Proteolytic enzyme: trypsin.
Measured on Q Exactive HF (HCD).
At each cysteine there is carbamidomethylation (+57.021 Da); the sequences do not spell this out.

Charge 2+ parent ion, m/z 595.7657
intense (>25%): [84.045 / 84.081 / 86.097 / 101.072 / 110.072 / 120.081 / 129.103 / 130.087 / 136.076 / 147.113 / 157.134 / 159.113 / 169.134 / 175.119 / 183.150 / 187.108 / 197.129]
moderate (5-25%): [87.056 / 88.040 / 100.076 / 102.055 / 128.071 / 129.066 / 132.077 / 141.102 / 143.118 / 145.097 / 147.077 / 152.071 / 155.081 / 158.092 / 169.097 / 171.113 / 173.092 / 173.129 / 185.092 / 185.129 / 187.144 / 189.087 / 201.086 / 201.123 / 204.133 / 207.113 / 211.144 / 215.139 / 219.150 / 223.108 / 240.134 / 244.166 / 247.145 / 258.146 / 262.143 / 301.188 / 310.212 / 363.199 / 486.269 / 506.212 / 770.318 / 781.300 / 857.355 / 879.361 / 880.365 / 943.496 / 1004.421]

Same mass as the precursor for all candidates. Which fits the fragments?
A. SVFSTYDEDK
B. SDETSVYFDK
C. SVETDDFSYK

SVFSTYDEDK, choice A.

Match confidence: 99%
Annotated peaks:
147.113	y1
262.143	y2
506.212	y4
770.318	y6
857.355	y7
1004.421	y8
187.108	b2
129.103	y1-H2O
130.087	y1-NH3
169.097	b2-H2O
159.113	a2
84.045	Imm-E-H2O
84.081	Imm-K-NH3
88.040	Imm-D
102.055	Imm-E
120.081	Imm-F
136.076	Imm-Y